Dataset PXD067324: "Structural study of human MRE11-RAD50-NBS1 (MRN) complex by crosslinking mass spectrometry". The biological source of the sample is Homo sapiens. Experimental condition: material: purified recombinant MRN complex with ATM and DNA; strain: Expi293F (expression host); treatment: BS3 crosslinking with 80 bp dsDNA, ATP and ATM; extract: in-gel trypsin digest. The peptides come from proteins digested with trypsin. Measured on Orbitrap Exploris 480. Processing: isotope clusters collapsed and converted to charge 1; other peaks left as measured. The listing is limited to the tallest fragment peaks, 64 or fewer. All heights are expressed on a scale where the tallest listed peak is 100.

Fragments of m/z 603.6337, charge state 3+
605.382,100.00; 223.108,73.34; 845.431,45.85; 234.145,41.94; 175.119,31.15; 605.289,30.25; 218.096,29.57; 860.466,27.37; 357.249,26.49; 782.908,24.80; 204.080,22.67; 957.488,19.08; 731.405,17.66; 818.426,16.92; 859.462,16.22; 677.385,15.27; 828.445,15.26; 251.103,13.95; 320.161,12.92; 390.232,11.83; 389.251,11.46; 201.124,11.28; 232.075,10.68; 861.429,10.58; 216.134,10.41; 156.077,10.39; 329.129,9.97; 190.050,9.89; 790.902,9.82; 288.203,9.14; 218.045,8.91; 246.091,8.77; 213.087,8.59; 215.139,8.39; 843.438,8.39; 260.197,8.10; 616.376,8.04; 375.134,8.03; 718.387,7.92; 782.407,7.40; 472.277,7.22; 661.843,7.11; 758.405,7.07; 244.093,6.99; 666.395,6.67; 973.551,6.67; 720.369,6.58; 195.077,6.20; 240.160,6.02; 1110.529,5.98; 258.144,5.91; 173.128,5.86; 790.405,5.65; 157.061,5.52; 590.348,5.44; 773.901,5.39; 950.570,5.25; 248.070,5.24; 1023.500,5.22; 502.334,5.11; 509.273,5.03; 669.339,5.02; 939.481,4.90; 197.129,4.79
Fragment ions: y2 234.145 | y4 390.232 | y6 590.348 | y7 677.385 | y14(2+) 782.407 | b2 246.091 | b3 375.134 | y2-H2O 216.134 | y14-NH3(2+) 773.901 | a2 218.096
What it could be: {"C(pam)AEIDREMISSLGVSK": "40%"}
Precursor neutral mass: 1807.879 Da